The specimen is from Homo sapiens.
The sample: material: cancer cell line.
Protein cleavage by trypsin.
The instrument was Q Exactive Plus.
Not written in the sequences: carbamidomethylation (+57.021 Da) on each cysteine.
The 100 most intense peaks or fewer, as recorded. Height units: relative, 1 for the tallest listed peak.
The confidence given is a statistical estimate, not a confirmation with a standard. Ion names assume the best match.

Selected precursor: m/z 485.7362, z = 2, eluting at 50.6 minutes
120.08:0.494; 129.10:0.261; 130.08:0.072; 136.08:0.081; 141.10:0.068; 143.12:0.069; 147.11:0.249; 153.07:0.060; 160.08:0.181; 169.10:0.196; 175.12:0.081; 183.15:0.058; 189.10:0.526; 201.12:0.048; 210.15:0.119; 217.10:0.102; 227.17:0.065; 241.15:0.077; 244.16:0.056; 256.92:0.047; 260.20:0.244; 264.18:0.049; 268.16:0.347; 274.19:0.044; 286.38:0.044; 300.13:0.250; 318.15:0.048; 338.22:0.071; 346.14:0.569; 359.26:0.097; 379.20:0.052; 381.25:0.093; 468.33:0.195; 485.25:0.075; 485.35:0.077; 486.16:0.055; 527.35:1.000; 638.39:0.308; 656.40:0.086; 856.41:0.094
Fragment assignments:
147.11 y1 +K
260.20 y2 +L
359.26 y3 +V
527.35 y5 +PA
264.18 y5(2+)
656.40 y6 +E
129.10 y1-H2O
130.08 y1-NH3
638.39 y6-H2O
217.10 b2-H3PO4
346.14 b3-H3PO4
141.10 int PA-CO
169.10 int PA
268.16 int PAV
381.25 int PAVL
120.08 imm(F)
Candidate: S[Phospho]FEPAVLK (99%)
Modified residues: phosphorylation on S1
Formula: C42H68N9O15P
Calculated mass: 969.4572 Da
Precursor error: +0.6 ppm
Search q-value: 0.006
Observed mass: 969.458 Da
Order not fixed by the main ion series: S1-F2, P4-A5